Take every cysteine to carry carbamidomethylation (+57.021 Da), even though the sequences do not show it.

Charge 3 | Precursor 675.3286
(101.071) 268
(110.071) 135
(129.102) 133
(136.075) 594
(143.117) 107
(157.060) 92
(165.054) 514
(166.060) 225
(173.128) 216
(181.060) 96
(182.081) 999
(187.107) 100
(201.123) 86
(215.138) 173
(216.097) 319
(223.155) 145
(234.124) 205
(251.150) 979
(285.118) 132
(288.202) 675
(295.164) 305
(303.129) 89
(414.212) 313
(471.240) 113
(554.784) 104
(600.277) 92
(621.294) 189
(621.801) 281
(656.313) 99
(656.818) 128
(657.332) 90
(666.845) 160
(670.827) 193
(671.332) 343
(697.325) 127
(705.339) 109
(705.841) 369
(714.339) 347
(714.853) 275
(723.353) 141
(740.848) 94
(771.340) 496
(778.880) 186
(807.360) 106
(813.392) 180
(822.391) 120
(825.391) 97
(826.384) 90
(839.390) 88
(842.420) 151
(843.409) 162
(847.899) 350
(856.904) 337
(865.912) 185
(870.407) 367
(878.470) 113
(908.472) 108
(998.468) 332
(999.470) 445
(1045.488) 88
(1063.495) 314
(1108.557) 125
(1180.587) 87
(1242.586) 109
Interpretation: LHYGENGVQKDVSQSSIY
ID confidence: 99%
Modified residues: none; Calculated monoisotopic mass: 2022.9647 Da; Precursor mass error: -0.4 ppm; Protein match: Semenogelin-1 (SEMG1, P04279); Protein positions: 298-315; Organism: Homo sapiens; Precursor neutral mass: 2022.964 Da; Order not fixed by the main ion series: L1-H2, G4-E5, N6-G7, K10-D11, S13-S16
Marked peaks: 101.071 -> immonium Q; 110.071 -> immonium H; 136.075 -> immonium Y; 173.128 -> internal SI-CO; 182.081 -> y1; 187.107 -> internal VS; 201.123 -> internal SI; 216.097 -> internal SQ; 223.155 -> a2; 251.150 -> b2; 285.118 -> internal SQS-H2O; 295.164 -> y2; 303.129 -> internal SQS; 414.212 -> b3; 554.784 -> b10-H2O^2; 600.277 -> b5; 621.294 -> b11^2; 621.801 -> b11^2 isotope; 670.827 -> b12^2; 705.339 -> b13-H2O^2; 705.841 -> b13-NH3^2; 771.340 -> b7; 870.407 -> b8; 998.468 -> b9; 1108.557 -> b10-H2O

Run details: The biological material was derived from Homo sapiens. Sample details: material: sperm; extract: acid-extracted protamines, gel bands of protamine 1 and 2. Enzyme used for proteolysis: trypsin. For these measurements the instrument was Orbitrap Fusion Lumos.